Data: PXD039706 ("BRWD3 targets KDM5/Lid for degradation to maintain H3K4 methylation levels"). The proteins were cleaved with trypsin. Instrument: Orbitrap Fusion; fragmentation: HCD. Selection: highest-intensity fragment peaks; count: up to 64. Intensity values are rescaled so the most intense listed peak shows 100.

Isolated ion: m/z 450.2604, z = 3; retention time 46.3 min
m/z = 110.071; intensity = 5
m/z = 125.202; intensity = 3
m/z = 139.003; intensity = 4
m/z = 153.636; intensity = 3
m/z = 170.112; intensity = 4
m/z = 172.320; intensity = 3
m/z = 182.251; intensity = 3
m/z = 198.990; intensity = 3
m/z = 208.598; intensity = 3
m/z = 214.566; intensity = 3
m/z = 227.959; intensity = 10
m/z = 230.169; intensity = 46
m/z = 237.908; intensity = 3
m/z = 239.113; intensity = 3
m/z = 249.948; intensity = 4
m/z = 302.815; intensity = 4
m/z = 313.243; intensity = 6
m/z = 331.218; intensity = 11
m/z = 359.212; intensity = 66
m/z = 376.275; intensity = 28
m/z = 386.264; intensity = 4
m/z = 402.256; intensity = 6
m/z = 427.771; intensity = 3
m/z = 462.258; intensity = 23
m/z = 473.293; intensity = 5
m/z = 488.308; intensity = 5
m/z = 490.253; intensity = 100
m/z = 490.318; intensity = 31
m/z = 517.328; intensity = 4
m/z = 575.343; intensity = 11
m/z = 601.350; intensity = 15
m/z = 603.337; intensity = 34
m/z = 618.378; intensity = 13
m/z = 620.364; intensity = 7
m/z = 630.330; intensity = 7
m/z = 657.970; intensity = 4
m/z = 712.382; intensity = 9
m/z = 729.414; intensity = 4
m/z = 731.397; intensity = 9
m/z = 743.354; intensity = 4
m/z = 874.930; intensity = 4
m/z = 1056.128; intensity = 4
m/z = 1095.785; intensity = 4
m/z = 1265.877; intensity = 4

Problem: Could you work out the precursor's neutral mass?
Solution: Using (m/z − 1.00728) × 3, the mass is 1347.759 Da.

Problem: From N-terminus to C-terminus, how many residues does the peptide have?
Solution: It has 7 residues.

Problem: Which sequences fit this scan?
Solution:
  (+229.16)-EMLQQNK(+229.16) | 99%

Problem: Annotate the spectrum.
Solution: 230.169 is tag ion | 331.218 is a1 | 359.212 is b1 | 376.275 is y1 | 462.258 is a2 | 473.293 is y2-NH3 | 490.253 is b2 | 490.318 is y2 | 575.343 is a3 | 601.350 is y3-NH3 | 603.337 is b3 | 618.378 is y3 | 729.414 is y4-NH3 | 731.397 is b4

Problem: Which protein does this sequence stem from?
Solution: Heat shock protein 83 (Hsp83, P02828), residues 386 to 392.